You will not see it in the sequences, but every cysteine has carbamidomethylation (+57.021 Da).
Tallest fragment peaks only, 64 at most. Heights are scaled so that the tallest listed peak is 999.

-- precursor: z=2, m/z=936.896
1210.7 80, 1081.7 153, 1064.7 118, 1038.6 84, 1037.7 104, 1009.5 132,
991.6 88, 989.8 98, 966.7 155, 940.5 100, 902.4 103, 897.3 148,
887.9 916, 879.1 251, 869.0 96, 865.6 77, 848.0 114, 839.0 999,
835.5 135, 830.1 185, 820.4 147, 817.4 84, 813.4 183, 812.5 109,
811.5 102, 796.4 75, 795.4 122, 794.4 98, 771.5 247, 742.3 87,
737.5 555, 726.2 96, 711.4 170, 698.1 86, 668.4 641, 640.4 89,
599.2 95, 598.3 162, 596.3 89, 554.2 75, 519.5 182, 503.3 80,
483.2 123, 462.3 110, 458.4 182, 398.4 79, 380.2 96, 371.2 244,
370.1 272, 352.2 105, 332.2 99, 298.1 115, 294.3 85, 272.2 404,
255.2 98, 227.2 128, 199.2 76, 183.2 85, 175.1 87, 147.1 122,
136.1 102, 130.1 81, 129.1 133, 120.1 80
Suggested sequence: YS(ph)FSEDTKS(ph)PLSVPR
Posterior probability: 65%
Could also be: YSFS(ph)EDTKS(ph)PLSVPR [35%]
Same sequence; the site is what is uncertain.
Peak annotations (first sequence):
- 120.1: F immonium
- 175.1: y1
- 255.2: y2-NH3
- 272.2: y2
- 371.2: y3
- 380.2: b3-H3PO4
- 458.4: y4
- 596.3: b5-H3PO4
- 668.4: y6
- 711.4: b6-H3PO4
- 737.5: y7-H3PO4
- 817.4: y7-H2O
- 835.5: y7
- 865.6: y8-H3PO4
- 887.9: parent-H3PO4^2
- 940.5: b8-H3PO4
- 1210.7: y11-H3PO4

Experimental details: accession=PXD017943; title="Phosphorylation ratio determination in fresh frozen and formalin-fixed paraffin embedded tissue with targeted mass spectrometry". Sample: Homo sapiens. Experimental condition: material: formalin-fixed paraffin-embedded brain tissue; clinical group: glioblastoma multiforme. MS/MS acquired on Orbitrap Fusion Lumos. Fragment masses are of low resolution, good to about 0.5 m/z.